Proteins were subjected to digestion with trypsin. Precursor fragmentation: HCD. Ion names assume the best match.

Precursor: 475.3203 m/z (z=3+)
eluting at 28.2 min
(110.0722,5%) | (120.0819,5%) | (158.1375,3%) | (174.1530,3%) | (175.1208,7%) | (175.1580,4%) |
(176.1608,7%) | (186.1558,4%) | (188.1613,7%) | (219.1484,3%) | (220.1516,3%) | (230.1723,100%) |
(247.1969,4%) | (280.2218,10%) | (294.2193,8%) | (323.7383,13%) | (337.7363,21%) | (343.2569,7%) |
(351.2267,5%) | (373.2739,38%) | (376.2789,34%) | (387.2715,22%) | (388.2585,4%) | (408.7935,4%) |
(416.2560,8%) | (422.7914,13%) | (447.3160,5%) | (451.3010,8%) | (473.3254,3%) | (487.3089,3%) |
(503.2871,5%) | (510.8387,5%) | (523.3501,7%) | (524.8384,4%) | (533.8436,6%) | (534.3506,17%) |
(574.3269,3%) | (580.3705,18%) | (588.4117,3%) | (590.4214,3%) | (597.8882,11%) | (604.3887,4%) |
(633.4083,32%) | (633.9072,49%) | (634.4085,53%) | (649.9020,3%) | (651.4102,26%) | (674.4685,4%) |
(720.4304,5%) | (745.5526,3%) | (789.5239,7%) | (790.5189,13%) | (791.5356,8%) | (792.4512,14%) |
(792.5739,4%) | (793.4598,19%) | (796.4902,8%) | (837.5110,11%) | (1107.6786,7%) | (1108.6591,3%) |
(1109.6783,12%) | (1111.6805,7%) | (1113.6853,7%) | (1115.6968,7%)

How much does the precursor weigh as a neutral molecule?
1422.939 Da, obtained as 3 × (m/z − 1.00728).

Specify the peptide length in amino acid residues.
7 residues.

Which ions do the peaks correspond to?
imm. F 120.0819, tag ion 230.1723, b1(2+) 294.2193, b2(2+) 337.7363, y1 376.2789, b3(2+) 387.2715, b4(2+) 422.7914, b5(2+) 451.3010, y2 523.3501, b6(2+) 524.8384, y3 580.3705, y4 651.4102, b2 674.4685, y6 837.5110

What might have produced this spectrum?
[+229.1629]-K[+229.1629]SVAGFK[+229.1629] (0.99)

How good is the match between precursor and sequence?
Using the theoretical m/z of 475.3128, one obtains an error of +15.7 ppm.

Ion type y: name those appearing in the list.
y1, y2, y3, y4 and y6.

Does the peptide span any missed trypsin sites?
The enzyme failed to cut after K1, giving a count of 1.

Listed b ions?
b1, b2, b3, b4, b5 and b6.